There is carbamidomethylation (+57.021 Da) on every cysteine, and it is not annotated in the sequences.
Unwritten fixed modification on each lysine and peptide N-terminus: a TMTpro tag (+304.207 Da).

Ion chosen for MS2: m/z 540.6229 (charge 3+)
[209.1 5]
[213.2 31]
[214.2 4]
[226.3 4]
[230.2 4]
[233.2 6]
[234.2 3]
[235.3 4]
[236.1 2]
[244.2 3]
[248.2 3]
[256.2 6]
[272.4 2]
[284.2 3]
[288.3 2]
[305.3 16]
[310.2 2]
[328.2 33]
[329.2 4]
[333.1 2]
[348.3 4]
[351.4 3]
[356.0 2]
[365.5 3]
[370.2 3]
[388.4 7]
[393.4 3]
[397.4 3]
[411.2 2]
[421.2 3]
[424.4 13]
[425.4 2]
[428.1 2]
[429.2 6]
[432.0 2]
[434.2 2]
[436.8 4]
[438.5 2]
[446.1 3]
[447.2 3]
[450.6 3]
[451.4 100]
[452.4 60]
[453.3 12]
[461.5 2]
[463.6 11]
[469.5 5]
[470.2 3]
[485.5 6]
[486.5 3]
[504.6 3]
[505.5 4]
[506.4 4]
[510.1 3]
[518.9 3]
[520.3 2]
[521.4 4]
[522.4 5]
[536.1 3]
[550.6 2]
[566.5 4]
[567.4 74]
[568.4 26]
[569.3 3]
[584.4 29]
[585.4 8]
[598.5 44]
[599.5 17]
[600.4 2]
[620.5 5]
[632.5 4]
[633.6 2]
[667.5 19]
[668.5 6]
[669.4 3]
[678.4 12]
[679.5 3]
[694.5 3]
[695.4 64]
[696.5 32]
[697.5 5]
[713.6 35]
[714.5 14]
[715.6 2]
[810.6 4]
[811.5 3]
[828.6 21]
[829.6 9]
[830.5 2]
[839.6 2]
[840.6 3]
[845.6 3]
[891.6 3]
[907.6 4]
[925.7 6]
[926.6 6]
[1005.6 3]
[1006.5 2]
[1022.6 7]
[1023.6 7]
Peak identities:
mz,ion
451.4,y1
598.5,y2
713.6,y3
828.6,y4
925.7,y5
463.6,y5++
567.4,b2
695.4,b3
1022.6,b6
678.4,b3-NH3
424.4,a1
667.5,a3
568.4,b2 M+1
599.5,y2 M+1
679.5,b3-NH3 M+1
696.5,b3 M+1
714.5,y3 M+1
829.6,y4 M+1
Top hit: FDQPDDFK 99%
Modifications: only the fixed ones
Elemental formula: C62[13C]14H112N12[15N]4O22
Organism: Homo sapiens
Order not fixed by the main ion series: F1-D2

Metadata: Sample species: Homo sapiens. Protease for the digest: trypsin. Measured on Orbitrap Eclipse (HCD). The fragment scans are low resolution (about ±0.5 m/z).